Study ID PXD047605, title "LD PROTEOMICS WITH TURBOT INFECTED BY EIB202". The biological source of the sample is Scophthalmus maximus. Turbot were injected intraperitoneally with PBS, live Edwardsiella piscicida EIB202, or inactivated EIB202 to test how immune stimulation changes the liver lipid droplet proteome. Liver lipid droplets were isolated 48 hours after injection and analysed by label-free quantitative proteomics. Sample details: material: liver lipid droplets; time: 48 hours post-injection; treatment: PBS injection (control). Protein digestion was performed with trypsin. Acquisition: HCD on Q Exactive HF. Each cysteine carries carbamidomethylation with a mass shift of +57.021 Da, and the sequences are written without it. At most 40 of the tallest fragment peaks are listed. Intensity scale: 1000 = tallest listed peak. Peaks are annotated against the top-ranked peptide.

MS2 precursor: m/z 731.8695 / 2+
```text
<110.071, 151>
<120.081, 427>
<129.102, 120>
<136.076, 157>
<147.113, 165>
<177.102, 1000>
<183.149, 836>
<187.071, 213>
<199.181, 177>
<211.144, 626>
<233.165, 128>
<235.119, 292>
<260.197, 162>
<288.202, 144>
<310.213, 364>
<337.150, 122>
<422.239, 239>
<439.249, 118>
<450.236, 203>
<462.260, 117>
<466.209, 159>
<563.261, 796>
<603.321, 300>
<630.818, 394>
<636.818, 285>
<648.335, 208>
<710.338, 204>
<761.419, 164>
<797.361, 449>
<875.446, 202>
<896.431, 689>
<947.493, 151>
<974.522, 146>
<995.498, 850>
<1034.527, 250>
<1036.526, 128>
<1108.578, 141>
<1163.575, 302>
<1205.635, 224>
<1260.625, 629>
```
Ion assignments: 466.209 y(3), 563.261 y(4), 797.361 y(6), 896.431 y(7), 995.498 y(8), 1108.578 y(9), 1205.635 y(10), 603.321 y(10)(2+), 187.071 b(2), 337.150 b(4)-18, 450.236 b(5)-18, 183.149 internal PI-28, 211.144 internal PI, 235.119 internal PH, 310.213 internal PIV, 110.071 immonium H, 120.081 immonium F, 136.076 immonium Y
Candidate peptides:
1) EGAPIVVSFPHFY, probability 0.99
Chemical formula: C72H99N15O18
Theoretical neutral mass: 1461.7293 Da
Explained intensity: 56%
Precursor neutral mass: 1461.724 Da